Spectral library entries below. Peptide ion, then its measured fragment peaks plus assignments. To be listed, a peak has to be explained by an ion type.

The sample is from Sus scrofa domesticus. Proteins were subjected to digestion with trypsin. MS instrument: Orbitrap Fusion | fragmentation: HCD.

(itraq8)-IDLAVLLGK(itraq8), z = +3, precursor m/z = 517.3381
418.292 339 b1+
451.314 350 y1+
508.335 712 y2+
533.320 620 b2+
621.416 257 y3+
646.405 504 b3+
717.440 999 b4+
816.507 540 b5+
929.591 112 b6+
How sure: near certain

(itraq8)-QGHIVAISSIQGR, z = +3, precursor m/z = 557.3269
110.072 515 immonium H
175.119 202 y1+
314.177 999 b3++
370.719 235 b4++
433.266 416 b1+
490.288 606 b2+
560.315 135 y5+
599.354 202 b9++
627.347 580 b3+
647.348 356 y6+
760.432 207 y7+
831.468 446 y8+
930.538 399 y9+
How sure: near certain

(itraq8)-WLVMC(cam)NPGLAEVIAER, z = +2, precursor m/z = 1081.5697
175.119 415 y1+
375.199 126 y3+
463.293 421 a1+
468.248 144 internal PGLAE
488.285 108 y4+
491.287 999 b1+
567.316 113 internal PGLAEV
587.352 260 y5+
604.372 746 b2+
703.440 475 b3+
834.482 159 b4+
1054.591 579 y10+
1108.560 129 b6+
1168.632 188 y11+
1328.663 245 y12+
1459.704 383 y13+
1558.779 261 y14+
1671.858 238 y15+
How sure: near certain

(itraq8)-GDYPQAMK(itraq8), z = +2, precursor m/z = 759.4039
297.156 110 internal PQA
305.208 189 whole tag
362.228 201 b1+
451.314 369 y1+
477.256 999 b2+
582.354 125 y2+
612.325 164 a3+
640.320 402 b3+
653.393 105 y3+
737.364 92 b4+
865.429 148 b5+
878.502 188 y5+
936.468 136 b6+
1041.577 92 y6+
How sure: very likely

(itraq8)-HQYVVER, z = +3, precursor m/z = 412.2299
136.076 470 immonium Y
158.093 177 y1-NH3+
175.119 999 y1+
201.124 148 internal VE-CO
221.637 265 b1++
229.119 190 internal VE
235.144 284 internal YV-CO
263.138 227 internal YV
264.135 204 internal QY-CO
285.666 229 b2++
287.135 262 y2-NH3+
292.130 137 internal QY
304.162 192 y2+
386.204 153 y3-NH3+
391.198 108 internal QYV
403.230 418 y3+
502.299 479 y4+
665.362 369 y5+
776.395 168 y6-NH3+
793.421 141 y6+
How sure: near certain